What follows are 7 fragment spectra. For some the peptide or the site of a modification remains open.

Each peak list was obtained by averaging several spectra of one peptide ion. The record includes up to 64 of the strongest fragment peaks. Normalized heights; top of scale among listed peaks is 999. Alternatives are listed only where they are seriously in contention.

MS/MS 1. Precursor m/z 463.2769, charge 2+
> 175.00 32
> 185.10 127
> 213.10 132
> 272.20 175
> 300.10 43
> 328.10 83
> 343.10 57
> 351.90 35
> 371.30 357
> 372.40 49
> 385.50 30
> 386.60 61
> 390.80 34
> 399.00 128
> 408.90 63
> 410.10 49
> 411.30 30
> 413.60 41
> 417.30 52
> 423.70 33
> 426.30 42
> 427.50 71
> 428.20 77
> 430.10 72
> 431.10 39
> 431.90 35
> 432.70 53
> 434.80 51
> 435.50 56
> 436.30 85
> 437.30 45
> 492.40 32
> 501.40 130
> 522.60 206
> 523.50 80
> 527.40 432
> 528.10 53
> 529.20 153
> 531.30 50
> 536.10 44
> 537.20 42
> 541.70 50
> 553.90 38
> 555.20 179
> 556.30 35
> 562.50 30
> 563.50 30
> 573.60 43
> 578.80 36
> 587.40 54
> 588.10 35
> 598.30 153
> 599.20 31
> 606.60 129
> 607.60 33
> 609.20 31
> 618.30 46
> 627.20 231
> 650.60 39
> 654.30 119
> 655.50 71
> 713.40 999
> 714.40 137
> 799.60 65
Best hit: VIDAGVVPR, very strong, 99%
Calculated mass: 924.5393 Da
Intensity explained: 53%
Cleavages seen: 6 of 8
From protein: Importin subunit alpha-1 (cut15, O14063)
Position in protein: 117-125
Annotation:
> 175.00 32 y1
> 185.10 127 a2
> 213.10 132 b2
> 272.20 175 y2
> 300.10 43 a3
> 328.10 83 b3
> 343.10 57 n/a
> 351.90 35 n/a
> 371.30 357 y3
> 372.40 49 y3 M+1
> 385.50 30 n/a
> 386.60 61 n/a
> 390.80 34 n/a
> 399.00 128 b4
> 408.90 63 n/a
> 410.10 49 n/a
> 411.30 30 n/a
> 413.60 41 n/a
> 417.30 52 n/a
> 423.70 33 n/a
> 426.30 42 n/a
> 427.50 71 n/a
> 428.20 77 n/a
> 430.10 72 n/a
> 431.10 39 n/a
> 431.90 35 n/a
> 432.70 53 n/a
> 434.80 51 n/a
> 435.50 56 n/a
> 436.30 85 n/a
> 437.30 45 n/a
> 492.40 32 n/a
> 501.40 130 n/a
> 522.60 206 n/a
> 523.50 80 n/a
> 527.40 432 y5
> 528.10 53 n/a
> 529.20 153 n/a
> 531.30 50 n/a
> 536.10 44 n/a
> 537.20 42 n/a
> 541.70 50 n/a
> 553.90 38 n/a
> 555.20 179 b6
> 556.30 35 b6 M+1
> 562.50 30 n/a
> 563.50 30 n/a
> 573.60 43 n/a
> 578.80 36 n/a
> 587.40 54 n/a
> 588.10 35 n/a
> 598.30 153 y6
> 599.20 31 y6 M+1
> 606.60 129 n/a
> 607.60 33 n/a
> 609.20 31 n/a
> 618.30 46 n/a
> 627.20 231 n/a
> 650.60 39 n/a
> 654.30 119 b7
> 655.50 71 n/a
> 713.40 999 y7
> 714.40 137 y7 M+1
> 799.60 65 n/a

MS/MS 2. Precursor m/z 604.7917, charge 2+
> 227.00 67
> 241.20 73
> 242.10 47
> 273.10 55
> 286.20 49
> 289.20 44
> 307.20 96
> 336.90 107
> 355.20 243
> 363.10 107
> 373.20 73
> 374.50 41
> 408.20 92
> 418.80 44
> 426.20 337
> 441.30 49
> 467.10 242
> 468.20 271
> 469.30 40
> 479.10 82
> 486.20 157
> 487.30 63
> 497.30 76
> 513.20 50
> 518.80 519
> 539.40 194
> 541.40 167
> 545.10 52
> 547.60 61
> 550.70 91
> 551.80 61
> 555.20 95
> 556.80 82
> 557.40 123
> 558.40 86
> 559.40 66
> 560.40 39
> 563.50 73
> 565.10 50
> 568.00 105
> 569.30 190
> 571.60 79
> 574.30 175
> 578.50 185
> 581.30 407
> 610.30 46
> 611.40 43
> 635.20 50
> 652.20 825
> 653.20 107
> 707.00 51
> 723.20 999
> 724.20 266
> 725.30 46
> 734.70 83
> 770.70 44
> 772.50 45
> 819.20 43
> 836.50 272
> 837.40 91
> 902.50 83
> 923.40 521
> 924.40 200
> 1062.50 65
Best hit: TAISLAANC[+57.0215]C[+57.0215]K, very strong, 99%
Calculated mass: 1207.5689 Da
Intensity explained: 66%
Cleavages seen: 9 of 10
From protein: Probable ubiquitin fusion degradation protein C12B10.01c (SPAC12B10.01c, Q10435)
Position in protein: 521-531
Annotation:
> 227.00 67 n/a
> 241.20 73 n/a
> 242.10 47 n/a
> 273.10 55 n/a
> 286.20 49 b3
> 289.20 44 y2-H2O
> 307.20 96 y2
> 336.90 107 n/a
> 355.20 243 b4-H2O
> 363.10 107 n/a
> 373.20 73 b4
> 374.50 41 n/a
> 408.20 92 n/a
> 418.80 44 y7^2
> 426.20 337 n/a
> 441.30 49 n/a
> 467.10 242 y3
> 468.20 271 b5-H2O
> 469.30 40 b5-H2O M+1
> 479.10 82 n/a
> 486.20 157 b5
> 487.30 63 b5 M+1
> 497.30 76 n/a
> 513.20 50 n/a
> 518.80 519 y9^2
> 539.40 194 b6-H2O
> 541.40 167 n/a
> 545.10 52 n/a
> 547.60 61 n/a
> 550.70 91 n/a
> 551.80 61 n/a
> 555.20 95 n/a
> 556.80 82 n/a
> 557.40 123 b6
> 558.40 86 n/a
> 559.40 66 n/a
> 560.40 39 n/a
> 563.50 73 n/a
> 565.10 50 n/a
> 568.00 105 n/a
> 569.30 190 n/a
> 571.60 79 n/a
> 574.30 175 n/a
> 578.50 185 n/a
> 581.30 407 y4
> 610.30 46 b7-H2O
> 611.40 43 n/a
> 635.20 50 y5-NH3
> 652.20 825 y5
> 653.20 107 y5 M+1
> 707.00 51 n/a
> 723.20 999 y6
> 724.20 266 y6 M+1
> 725.30 46 n/a
> 734.70 83 n/a
> 770.70 44 n/a
> 772.50 45 n/a
> 819.20 43 n/a
> 836.50 272 y7
> 837.40 91 y7 M+1
> 902.50 83 b9
> 923.40 521 y8
> 924.40 200 y8 M+1
> 1062.50 65 b10

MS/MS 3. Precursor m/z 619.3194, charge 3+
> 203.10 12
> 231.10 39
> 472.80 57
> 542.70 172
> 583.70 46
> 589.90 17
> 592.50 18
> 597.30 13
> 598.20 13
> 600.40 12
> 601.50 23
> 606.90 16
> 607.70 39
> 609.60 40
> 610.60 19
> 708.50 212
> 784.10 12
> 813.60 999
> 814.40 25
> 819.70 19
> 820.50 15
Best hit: TEPIPFVPKPEEGSSNK, weak, 60% / something else, weak, 40%
Annotation:
> 203.10 12 n/a
> 231.10 39 b2
> 472.80 57 y13^3
> 542.70 172 y15^3
> 583.70 46 n/a
> 589.90 17 n/a
> 592.50 18 n/a
> 597.30 13 n/a
> 598.20 13 n/a
> 600.40 12 n/a
> 601.50 23 n/a
> 606.90 16 n/a
> 607.70 39 n/a
> 609.60 40 b11-H2O^2
> 610.60 19 n/a
> 708.50 212 y13^2
> 784.10 12 n/a
> 813.60 999 y15^2
> 814.40 25 n/a
> 819.70 19 n/a
> 820.50 15 n/a

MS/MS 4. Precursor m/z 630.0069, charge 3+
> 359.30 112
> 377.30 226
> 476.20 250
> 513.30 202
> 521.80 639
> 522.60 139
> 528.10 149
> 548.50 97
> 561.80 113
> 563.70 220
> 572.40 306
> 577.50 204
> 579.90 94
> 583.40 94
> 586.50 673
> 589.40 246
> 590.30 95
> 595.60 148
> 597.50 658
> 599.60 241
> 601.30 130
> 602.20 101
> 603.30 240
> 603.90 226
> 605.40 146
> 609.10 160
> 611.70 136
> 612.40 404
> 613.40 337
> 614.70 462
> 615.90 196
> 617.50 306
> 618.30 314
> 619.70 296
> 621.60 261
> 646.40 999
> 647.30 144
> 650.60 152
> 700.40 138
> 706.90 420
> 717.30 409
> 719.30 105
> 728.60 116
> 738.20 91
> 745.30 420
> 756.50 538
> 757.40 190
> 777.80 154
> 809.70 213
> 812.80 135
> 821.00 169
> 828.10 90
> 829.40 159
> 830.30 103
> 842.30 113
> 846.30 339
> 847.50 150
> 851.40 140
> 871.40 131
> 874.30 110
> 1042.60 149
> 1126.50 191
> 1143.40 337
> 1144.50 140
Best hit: VSFVNGLEPAEVGIVETK, very strong, 99%
Calculated mass: 1886.9989 Da
Intensity explained: 49%
Cleavages seen: 13 of 17
From protein: Small ribosomal subunit protein uS8m (mrps8, O74956)
Position in protein: 112-129
Annotation:
> 359.30 112 n/a
> 377.30 226 y3
> 476.20 250 y4
> 513.30 202 n/a
> 521.80 639 y10^2
> 522.60 139 n/a
> 528.10 149 n/a
> 548.50 97 n/a
> 561.80 113 n/a
> 563.70 220 n/a
> 572.40 306 b11^2
> 577.50 204 n/a
> 579.90 94 n/a
> 583.40 94 n/a
> 586.50 673 y11^2
> 589.40 246 y5
> 590.30 95 y5 M+1
> 595.60 148 n/a
> 597.50 658 n/a
> 599.60 241 n/a
> 601.30 130 n/a
> 602.20 101 n/a
> 603.30 240 n/a
> 603.90 226 n/a
> 605.40 146 n/a
> 609.10 160 n/a
> 611.70 136 n/a
> 612.40 404 n/a
> 613.40 337 n/a
> 614.70 462 n/a
> 615.90 196 n/a
> 617.50 306 n/a
> 618.30 314 n/a
> 619.70 296 n/a
> 621.60 261 n/a
> 646.40 999 y6
> 647.30 144 y6 M+1
> 650.60 152 n/a
> 700.40 138 n/a
> 706.90 420 b14^2
> 717.30 409 b7
> 719.30 105 n/a
> 728.60 116 y14^2
> 738.20 91 n/a
> 745.30 420 y7
> 756.50 538 b15^2
> 757.40 190 n/a
> 777.80 154 y15^2
> 809.70 213 n/a
> 812.80 135 n/a
> 821.00 169 b16^2
> 828.10 90 n/a
> 829.40 159 b8-NH3
> 830.30 103 b8-NH3 M+1
> 842.30 113 n/a
> 846.30 339 b8
> 847.50 150 n/a
> 851.40 140 y16^2
> 871.40 131 b17^2
> 874.30 110 y8
> 1042.60 149 y10
> 1126.50 191 n/a
> 1143.40 337 b11
> 1144.50 140 b11 M+1

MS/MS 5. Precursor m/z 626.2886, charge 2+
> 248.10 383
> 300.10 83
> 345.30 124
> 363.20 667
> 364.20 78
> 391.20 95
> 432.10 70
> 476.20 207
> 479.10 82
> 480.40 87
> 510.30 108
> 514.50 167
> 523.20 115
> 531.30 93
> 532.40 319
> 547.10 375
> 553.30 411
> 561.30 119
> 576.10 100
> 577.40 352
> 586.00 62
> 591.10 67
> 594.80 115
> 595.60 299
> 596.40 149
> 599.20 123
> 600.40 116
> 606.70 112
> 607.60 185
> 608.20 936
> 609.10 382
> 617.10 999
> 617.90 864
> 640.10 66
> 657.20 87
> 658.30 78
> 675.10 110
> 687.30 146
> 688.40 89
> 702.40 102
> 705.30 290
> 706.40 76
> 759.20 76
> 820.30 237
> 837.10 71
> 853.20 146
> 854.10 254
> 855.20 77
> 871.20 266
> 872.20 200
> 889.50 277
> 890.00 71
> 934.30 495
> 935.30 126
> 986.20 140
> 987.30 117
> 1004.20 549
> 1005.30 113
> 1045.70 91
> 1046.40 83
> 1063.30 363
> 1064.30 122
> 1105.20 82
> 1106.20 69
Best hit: TSENDQTIDTK, very strong, 99%
Calculated mass: 1250.5626 Da
Intensity explained: 54%
Cleavages seen: 9 of 10
From protein: Transcription factor iws1 (iws1, O42964)
Position in protein: 20-30
Annotation:
> 248.10 383 y2
> 300.10 83 b3-H2O
> 345.30 124 n/a
> 363.20 667 y3
> 364.20 78 y3 M+1
> 391.20 95 n/a
> 432.10 70 b4
> 476.20 207 y4
> 479.10 82 n/a
> 480.40 87 n/a
> 510.30 108 n/a
> 514.50 167 n/a
> 523.20 115 n/a
> 531.30 93 n/a
> 532.40 319 y9^2
> 547.10 375 b5
> 553.30 411 n/a
> 561.30 119 n/a
> 576.10 100 n/a
> 577.40 352 y5
> 586.00 62 n/a
> 591.10 67 n/a
> 594.80 115 n/a
> 595.60 299 n/a
> 596.40 149 n/a
> 599.20 123 n/a
> 600.40 116 n/a
> 606.70 112 n/a
> 607.60 185 n/a
> 608.20 936 n/a
> 609.10 382 n/a
> 617.10 999 p-H2O^2
> 617.90 864 n/a
> 640.10 66 n/a
> 657.20 87 b6-H2O
> 658.30 78 n/a
> 675.10 110 b6
> 687.30 146 y6-H2O
> 688.40 89 n/a
> 702.40 102 n/a
> 705.30 290 y6
> 706.40 76 y6 M+1
> 759.20 76 b7-NH3
> 820.30 237 y7
> 837.10 71 n/a
> 853.20 146 n/a
> 854.10 254 n/a
> 855.20 77 n/a
> 871.20 266 b8-H2O
> 872.20 200 n/a
> 889.50 277 b8
> 890.00 71 n/a
> 934.30 495 y8
> 935.30 126 y8 M+1
> 986.20 140 b9-H2O
> 987.30 117 n/a
> 1004.20 549 b9
> 1005.30 113 b9 M+1
> 1045.70 91 n/a
> 1046.40 83 y9-NH3
> 1063.30 363 y9
> 1064.30 122 y9 M+1
> 1105.20 82 b10
> 1106.20 69 b10 M+1

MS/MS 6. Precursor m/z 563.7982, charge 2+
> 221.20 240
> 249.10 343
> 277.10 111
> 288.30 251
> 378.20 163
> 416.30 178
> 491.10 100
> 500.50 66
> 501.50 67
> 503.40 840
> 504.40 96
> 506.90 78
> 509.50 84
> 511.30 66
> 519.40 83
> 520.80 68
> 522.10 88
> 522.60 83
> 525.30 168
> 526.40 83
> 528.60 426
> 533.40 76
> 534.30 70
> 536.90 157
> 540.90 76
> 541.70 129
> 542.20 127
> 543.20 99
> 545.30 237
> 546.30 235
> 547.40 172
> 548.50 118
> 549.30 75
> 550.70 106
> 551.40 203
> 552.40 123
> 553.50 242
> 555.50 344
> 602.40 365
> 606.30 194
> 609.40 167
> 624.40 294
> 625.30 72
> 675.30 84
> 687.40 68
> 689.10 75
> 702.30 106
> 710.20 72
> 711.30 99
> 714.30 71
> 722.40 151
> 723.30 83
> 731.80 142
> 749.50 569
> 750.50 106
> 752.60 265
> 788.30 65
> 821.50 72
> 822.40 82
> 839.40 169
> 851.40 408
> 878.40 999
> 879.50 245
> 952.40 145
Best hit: TFEFVSQLR, very strong, 99%
Calculated mass: 1125.5819 Da
Intensity explained: 50%
Cleavages seen: 7 of 8
From protein: Probable cation-transporting ATPase C1672.11c (SPCC1672.11c, O74431)
Position in protein: 754-762
Annotation:
> 221.20 240 a2
> 249.10 343 b2
> 277.10 111 n/a
> 288.30 251 y2
> 378.20 163 b3
> 416.30 178 y3
> 491.10 100 n/a
> 500.50 66 n/a
> 501.50 67 n/a
> 503.40 840 y4
> 504.40 96 y4 M+1
> 506.90 78 n/a
> 509.50 84 n/a
> 511.30 66 n/a
> 519.40 83 n/a
> 520.80 68 n/a
> 522.10 88 n/a
> 522.60 83 n/a
> 525.30 168 b4
> 526.40 83 n/a
> 528.60 426 n/a
> 533.40 76 n/a
> 534.30 70 n/a
> 536.90 157 n/a
> 540.90 76 n/a
> 541.70 129 n/a
> 542.20 127 n/a
> 543.20 99 n/a
> 545.30 237 n/a
> 546.30 235 n/a
> 547.40 172 n/a
> 548.50 118 n/a
> 549.30 75 n/a
> 550.70 106 n/a
> 551.40 203 n/a
> 552.40 123 n/a
> 553.50 242 n/a
> 555.50 344 n/a
> 602.40 365 y5
> 606.30 194 b5-H2O
> 609.40 167 n/a
> 624.40 294 b5
> 625.30 72 b5 M+1
> 675.30 84 n/a
> 687.40 68 n/a
> 689.10 75 n/a
> 702.30 106 n/a
> 710.20 72 n/a
> 711.30 99 b6
> 714.30 71 n/a
> 722.40 151 n/a
> 723.30 83 n/a
> 731.80 142 n/a
> 749.50 569 y6
> 750.50 106 y6 M+1
> 752.60 265 n/a
> 788.30 65 n/a
> 821.50 72 b7-H2O
> 822.40 82 b7-NH3
> 839.40 169 b7
> 851.40 408 n/a
> 878.40 999 y7
> 879.50 245 y7 M+1
> 952.40 145 b8

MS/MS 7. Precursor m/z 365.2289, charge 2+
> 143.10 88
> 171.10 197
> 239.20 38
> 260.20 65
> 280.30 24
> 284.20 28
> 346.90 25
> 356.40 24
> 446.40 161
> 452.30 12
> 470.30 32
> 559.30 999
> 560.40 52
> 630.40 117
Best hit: VALGELK, moderate, 75% / AVLGEIK, very weak, 25%
Different peptides fit this precursor.
Annotation for the leading candidate:
> 143.10 88 a2
> 171.10 197 b2
> 239.20 38 n/a
> 260.20 65 y2
> 280.30 24 y5^2
> 284.20 28 b3
> 346.90 25 n/a
> 356.40 24 p-H2O^2
> 446.40 161 y4
> 452.30 12 b5-H2O
> 470.30 32 b5
> 559.30 999 y5
> 560.40 52 y5 M+1
> 630.40 117 y6

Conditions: Organism: Schizosaccharomyces pombe. Ions fragmented via CID. Low-resolution MS/MS; allow 0.5 m/z on fragment masses.